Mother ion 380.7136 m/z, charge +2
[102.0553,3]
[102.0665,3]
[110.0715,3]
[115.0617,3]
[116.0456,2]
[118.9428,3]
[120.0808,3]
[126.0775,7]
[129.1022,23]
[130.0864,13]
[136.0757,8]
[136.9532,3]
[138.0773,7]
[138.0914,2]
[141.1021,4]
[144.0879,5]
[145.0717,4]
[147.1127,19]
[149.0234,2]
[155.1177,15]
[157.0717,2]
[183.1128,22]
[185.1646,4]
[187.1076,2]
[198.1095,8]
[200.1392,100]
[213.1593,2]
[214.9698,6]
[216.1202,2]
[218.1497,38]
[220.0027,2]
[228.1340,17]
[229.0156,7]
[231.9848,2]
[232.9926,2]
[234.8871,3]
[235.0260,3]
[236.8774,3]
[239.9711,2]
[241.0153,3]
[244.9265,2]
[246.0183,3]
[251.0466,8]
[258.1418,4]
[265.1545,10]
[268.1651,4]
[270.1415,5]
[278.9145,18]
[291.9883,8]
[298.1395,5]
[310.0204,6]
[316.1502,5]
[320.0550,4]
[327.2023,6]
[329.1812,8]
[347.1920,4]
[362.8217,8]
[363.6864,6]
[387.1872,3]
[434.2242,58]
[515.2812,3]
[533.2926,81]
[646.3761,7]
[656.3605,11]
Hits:
1. NLVSEAK, probability 99%
Modified residues: none | Formula: C32H57N9O12 | Monoisotopic mass: 759.4127 Da | Mass error: -0.0 ppm | Matched intensity: 63% | Bond coverage: 6 of 6 | Source protein: Sll1830 protein (sll1830, P73120) | Position in protein: 41-47
Explained peaks: 147.1127 y1+; 218.1497 y2+; 347.1920 y3+; 434.2242 y4+; 533.2926 y5+; 646.3761 y6+; 228.1340 b2+; 327.2023 b3+; 129.1022 y1-H2O+; 130.0864 y1-NH3+; 329.1812 y3-H2O+; 515.2812 y5-H2O+; 258.1418 y5-H2O++; 200.1392 a2+; 185.1646 internal LV-CO; 187.1076 internal VS; 213.1593 internal LV; 298.1395 internal VSE-H2O; 316.1502 internal VSE; 387.1872 internal VSEA; 102.0553 imm E

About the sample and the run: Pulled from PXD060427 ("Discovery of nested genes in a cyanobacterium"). Sample origin: Synechocystis sp. PCC 6803. Sample conditions: strain: PCC 6803 wild type; material: cells; genotype: wild type carrying rhamnose-inducible FLAG-tagged protein plasmid; medium: CD medium, high-density cultivation; time: 24 h after rhamnose induction; extract: anti-FLAG co-immunoprecipitation eluate. Enzymatic digestion was performed using trypsin. The measurements were made on Q Exactive HF. Fragment m/z values are singly charged equivalents where a charge could be assigned, and as recorded otherwise.